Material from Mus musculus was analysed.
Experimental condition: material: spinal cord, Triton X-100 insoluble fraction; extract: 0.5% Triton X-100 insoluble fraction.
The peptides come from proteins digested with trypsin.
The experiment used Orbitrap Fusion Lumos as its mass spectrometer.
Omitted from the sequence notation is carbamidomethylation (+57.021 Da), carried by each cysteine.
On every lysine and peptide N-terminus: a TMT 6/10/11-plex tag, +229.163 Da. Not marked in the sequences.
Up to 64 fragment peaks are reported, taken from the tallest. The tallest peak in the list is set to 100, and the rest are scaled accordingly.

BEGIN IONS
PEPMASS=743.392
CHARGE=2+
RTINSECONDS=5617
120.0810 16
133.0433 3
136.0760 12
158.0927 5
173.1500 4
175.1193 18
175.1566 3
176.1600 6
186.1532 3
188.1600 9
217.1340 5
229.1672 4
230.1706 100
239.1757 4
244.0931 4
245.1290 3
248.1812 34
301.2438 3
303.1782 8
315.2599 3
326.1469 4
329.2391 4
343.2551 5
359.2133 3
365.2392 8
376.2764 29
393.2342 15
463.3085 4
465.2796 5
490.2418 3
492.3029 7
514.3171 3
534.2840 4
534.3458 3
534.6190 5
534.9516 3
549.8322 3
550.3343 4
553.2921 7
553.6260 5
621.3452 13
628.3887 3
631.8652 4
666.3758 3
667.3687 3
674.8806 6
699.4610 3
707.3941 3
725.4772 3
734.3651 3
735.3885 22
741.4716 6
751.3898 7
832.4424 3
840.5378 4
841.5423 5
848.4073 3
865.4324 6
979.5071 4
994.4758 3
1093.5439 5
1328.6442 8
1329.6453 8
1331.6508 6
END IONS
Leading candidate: YVENPFFGQR
Confidence: 99%
Not ruled out: none in contention
PTMs: only the fixed ones
Elemental formula: C67[13C]4H101N16[15N]O18
Backbone bonds with an ion: 8 of 9
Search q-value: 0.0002
Protein's organism: Mus musculus
Observed mass: 1484.769 Da
Stretches of unproven order: F7-G8
Annotation: tag ion = 230.1706, b4 = 735.3885, y1 = 175.1193, imm. F = 120.0810, b1 = 393.2342, b3 = 621.3452, imm. Y = 136.0760, y2 = 303.1782, a1 = 365.2392, y6 = 751.3898, b2 = 492.3029, y7 = 865.4324, y1-NH3 = 158.0927, y9 = 1093.5439, b6 = 979.5071, b5 = 832.4424, y8 = 994.4758, y6-NH3 = 734.3651, y4-NH3 = 490.2418, a4 = 707.3941, y7-NH3 = 848.4073